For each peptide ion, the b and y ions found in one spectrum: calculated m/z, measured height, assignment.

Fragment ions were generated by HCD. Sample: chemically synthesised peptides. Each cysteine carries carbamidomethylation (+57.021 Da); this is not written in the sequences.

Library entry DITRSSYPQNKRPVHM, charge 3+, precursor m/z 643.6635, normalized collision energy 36
150.058	279	y1
229.118	157	b2
287.117	775	y2
320.173	24	y5++
330.166	28	b3
330.669	42	b6++
384.221	38	y6++
386.186	25	y3
412.201	16	b7++
441.242	52	y7++
460.727	22	b8++
483.238	153	y4
486.267	98	b4
505.272	15	y8++
553.798	309	y9++
573.299	130	b5
635.330	45	y10++
639.340	155	y5
660.331	512	b6
722.362	62	y12++
723.876	250	b12++
767.435	153	y6
772.402	77	b13++
821.937	399	b14++
823.394	999	b7
850.936	56	y14++
881.477	272	y7
890.466	206	b15++
1009.536	93	y8
1048.506	70	b9
1106.589	105	y9
1162.549	41	b10
1290.644	17	b11

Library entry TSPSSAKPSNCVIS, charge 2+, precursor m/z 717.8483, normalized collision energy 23
189.087	57	b2
219.134	170	y2
318.202	14	y3
373.172	18	b4
460.204	12	b5
478.233	11	y4
479.235	4	b10++
531.241	86	b6
559.251	175	b11++
592.276	5	y5
608.785	384	b12++
623.808	999	y12++
659.336	88	b7
665.327	310	b13++
667.324	17	y13++
776.361	105	y7
843.421	8	b9
904.456	39	y8
957.464	31	b10
975.493	29	y9
1062.525	31	y10
1117.494	44	b11
1149.557	20	y11
1216.563	230	b12
1246.610	56	y12

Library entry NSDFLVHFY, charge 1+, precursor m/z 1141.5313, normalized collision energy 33
182.081	25	y1
202.082	295	b2
317.109	421	b3
329.150	185	y2
464.178	639	b4
466.208	999	y3
565.277	117	y4
577.262	530	b5
676.330	236	b6
678.361	23	y5
813.389	367	b7
825.429	38	y6
960.457	146	b8
1027.488	20	y8

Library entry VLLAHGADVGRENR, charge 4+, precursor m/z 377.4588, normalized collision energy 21
175.119	7	y1
213.160	75	b2
289.162	20	y2
365.701	250	y6++
370.851	431	y10+++
394.531	267	y11+++
423.215	7	y7++
432.225	999	y12+++
458.733	23	y8++
469.920	863	y13+++
487.244	266	y9++
555.774	163	y10++
591.292	221	y11++
647.834	25	y12++

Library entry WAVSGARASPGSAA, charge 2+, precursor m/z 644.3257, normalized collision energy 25
248.124	60	y3
258.124	999	b2
357.192	320	b3
402.198	774	y5
444.224	78	b4
489.230	68	y6
515.767	78	y12++
564.283	336	b12++
599.802	429	b13++
716.369	86	y8
799.421	72	b8
844.427	253	y10
886.453	663	b9
931.459	788	y11
1030.528	687	y12
1101.565	191	y13
1127.559	103	b12

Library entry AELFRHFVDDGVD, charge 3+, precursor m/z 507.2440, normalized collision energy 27
134.045	427	y1
201.087	33	b2
233.113	11	y2
314.171	9	b3
377.703	27	b6++
451.238	74	b7++
500.772	82	b8++
558.285	66	b9++
615.799	135	b10++
617.341	24	b5
644.309	999	b11++
693.844	88	b12++
754.399	53	b6
901.468	28	b7
1000.536	12	b8
1287.612	50	b11

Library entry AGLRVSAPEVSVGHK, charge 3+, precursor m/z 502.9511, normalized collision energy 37
129.066	23	b2
147.113	99	y1
199.629	5	b4++
242.150	9	b3
249.163	6	b5++
284.172	154	y2
292.679	8	b6++
313.685	11	y6++
328.198	9	b7++
341.193	273	y3
376.724	61	b8++
398.251	78	b4
426.732	107	y8++
440.262	123	y4
462.251	24	y9++
497.319	26	b5
527.294	479	y5
584.352	242	b6
626.362	341	y6
633.352	7	y12++
655.389	999	b7
718.404	23	y14++
755.405	176	y7
852.457	91	y8
881.484	438	b9